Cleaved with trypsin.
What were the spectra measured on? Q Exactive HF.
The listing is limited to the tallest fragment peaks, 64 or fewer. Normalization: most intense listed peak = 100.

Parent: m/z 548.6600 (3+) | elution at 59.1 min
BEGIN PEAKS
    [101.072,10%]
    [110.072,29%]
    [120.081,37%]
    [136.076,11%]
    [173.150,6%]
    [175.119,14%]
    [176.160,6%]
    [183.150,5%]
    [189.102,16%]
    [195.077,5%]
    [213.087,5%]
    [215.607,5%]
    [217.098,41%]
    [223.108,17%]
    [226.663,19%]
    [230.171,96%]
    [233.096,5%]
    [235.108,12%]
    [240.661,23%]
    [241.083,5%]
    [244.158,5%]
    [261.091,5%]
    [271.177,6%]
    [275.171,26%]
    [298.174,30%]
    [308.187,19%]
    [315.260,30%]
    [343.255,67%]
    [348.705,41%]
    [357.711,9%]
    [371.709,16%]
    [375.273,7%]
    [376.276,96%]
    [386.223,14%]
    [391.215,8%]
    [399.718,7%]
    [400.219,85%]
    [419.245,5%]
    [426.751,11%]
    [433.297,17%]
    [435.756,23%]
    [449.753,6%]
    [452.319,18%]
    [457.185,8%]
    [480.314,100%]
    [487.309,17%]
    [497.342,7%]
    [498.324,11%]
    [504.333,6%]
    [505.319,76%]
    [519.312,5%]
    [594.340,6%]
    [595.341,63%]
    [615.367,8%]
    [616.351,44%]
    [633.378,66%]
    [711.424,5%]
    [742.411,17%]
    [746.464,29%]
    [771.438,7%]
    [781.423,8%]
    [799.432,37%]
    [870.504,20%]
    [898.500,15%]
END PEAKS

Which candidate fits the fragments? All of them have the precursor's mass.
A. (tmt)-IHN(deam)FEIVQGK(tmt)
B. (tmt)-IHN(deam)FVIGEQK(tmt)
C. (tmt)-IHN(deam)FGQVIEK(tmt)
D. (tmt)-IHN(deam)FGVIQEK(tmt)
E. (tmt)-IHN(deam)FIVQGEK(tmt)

Option D, (tmt)-IHN(deam)FGVIQEK(tmt). Matched b and y ions by option: 9 for A, 10 for B, 11 for C, 15 for D and 9 for E.

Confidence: confident, 99%
Identified fragments: imm. Q = 101.072, imm. H = 110.072, imm. F = 120.081, whole tag = 230.171, b2^2+ = 240.661, y2-18^2+ = 244.158, b3^2+ = 298.174, y3-18^2+ = 308.187, a1 = 315.260, b1 = 343.255, b4^2+ = 371.709, y1 = 376.276, b5-18^2+ = 391.215, b5^2+ = 400.219, b6^2+ = 449.753, a2 = 452.319, internal-HN(deam)FG = 457.185, b2 = 480.314, y2-18 = 487.309, y2 = 505.319, b3 = 595.341, y3-18 = 615.367, y3-17 = 616.351, y3 = 633.378, b4 = 742.411, y4 = 746.464, a5 = 771.438, b5-18 = 781.423, b5 = 799.432, a6 = 870.504, b6 = 898.500